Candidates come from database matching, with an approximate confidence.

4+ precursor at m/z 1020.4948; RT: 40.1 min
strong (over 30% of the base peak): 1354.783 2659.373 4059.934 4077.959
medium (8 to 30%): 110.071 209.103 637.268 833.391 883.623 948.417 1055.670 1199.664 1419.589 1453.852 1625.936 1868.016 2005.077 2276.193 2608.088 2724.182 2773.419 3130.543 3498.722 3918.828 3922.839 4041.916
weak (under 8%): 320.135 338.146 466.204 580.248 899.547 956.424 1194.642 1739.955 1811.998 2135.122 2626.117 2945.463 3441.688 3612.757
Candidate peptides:
#1 HAEQNGPVDGQGDNPGTQAAEHGADTAVPSDGDK(+304.21)K(+304.21), good, 90%
Chemical formula: C156[13C]14H266N48[15N]4O64
Calculated monoisotopic mass: 4077.9510 Da
Precursor error: -0.2 ppm
Precursor neutral mass: 4077.950 Da
Residues the ladder does not order: H1-A2, P7-V8, G10-N14, P15-A20, E21-G23, A24-D25, T26-A27, P29-D31, G32-D33
Identified fragments:
883.62: y2
1055.67: y4
1354.78: y7
1453.85: y8
1625.94: y10
1812.00: y12
2135.12: y15
209.10: b2
338.15: b3
466.20: b4
580.25: b5
637.27: b6
833.39: b8
948.42: b9
1419.59: b14
2626.12: b27
320.14: b3-H2O
2608.09: b27-H2O
110.07: imm. H

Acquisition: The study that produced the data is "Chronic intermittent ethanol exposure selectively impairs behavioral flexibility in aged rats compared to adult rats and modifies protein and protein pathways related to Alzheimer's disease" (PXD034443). Species sampled: Rattus norvegicus. Conditions of this sample: material: hippocampus; time: young adult (8 weeks old at start); tmt mix: ethanol gavage and water gavage rats; fraction: 5. Proteins were digested with trypsin. Instrument of acquisition: Q Exactive HF.